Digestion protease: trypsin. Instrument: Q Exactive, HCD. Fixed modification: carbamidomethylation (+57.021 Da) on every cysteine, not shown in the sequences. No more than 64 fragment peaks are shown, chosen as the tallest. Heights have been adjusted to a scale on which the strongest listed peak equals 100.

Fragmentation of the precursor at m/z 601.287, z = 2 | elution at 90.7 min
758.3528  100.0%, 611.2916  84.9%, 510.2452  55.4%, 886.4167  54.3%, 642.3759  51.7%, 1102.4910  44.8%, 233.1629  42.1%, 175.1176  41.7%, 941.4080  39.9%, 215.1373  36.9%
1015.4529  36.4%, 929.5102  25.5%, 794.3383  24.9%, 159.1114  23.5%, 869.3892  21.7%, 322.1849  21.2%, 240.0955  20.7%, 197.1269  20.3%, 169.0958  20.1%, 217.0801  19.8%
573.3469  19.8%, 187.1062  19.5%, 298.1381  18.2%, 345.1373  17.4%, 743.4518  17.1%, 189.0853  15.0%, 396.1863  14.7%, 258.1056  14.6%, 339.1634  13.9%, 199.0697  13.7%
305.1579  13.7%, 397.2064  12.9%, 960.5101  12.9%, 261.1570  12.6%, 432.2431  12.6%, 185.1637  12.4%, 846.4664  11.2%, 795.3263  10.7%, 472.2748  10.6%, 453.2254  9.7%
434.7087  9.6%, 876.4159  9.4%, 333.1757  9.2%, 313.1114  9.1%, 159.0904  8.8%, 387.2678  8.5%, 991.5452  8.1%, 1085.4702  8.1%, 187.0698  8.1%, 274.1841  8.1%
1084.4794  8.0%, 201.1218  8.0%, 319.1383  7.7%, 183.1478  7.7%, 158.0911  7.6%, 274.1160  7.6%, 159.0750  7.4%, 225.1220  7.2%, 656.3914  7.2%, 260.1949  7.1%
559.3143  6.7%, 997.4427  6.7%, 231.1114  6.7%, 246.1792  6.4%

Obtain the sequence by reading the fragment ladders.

Neutral precursor mass: 1200.559 Da, from m/z 601.287 at charge 2+.

y series, C-terminal residue first, counted from water plus a proton (19.018):
y1 175.1176: +156.0998 = R
y2 322.1849: +147.0673 = F
y3 453.2254: +131.0405 = M
y4 510.2452: +57.0198 = G
y5 611.2916: +101.0464 = T
y6 758.3528: +147.0612 = F
y7 886.4167: +128.0639 = Q
y8 1015.4529: +129.0362 = E
y9 1102.4910: +87.0381 = S
Intact peptide (MH+) less the final y ion: 99.08 = V

The spectrum matches VSEQFTGMFR, whose calculated mass is 1200.560 Da.

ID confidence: very strong
Marked peaks: y_1 at 175.12, y_2 at 322.18, y_3 at 453.23, y_4 at 510.25, y_5 at 611.29, y_6 at 758.35, y_7 at 886.42, y_8 at 1015.45, y_9 at 1102.49, b_2 at 187.11, y_1-NH3 at 158.09, y_2-NH3 at 305.16, y_7-NH3 at 869.39, y_7-H2O^2 at 434.71, y_8-H2O at 997.44, y_9-H2O at 1084.48, y_9-NH3 at 1085.47, b_2-H2O at 169.10, b_3-H2O at 298.14, a_2 at 159.11, TG internal at 159.08, SE-CO internal at 189.09, SE-H2O internal at 199.07, SE internal at 217.08, EQ-H2O internal at 240.10, EQ internal at 258.11, SEQ internal at 345.14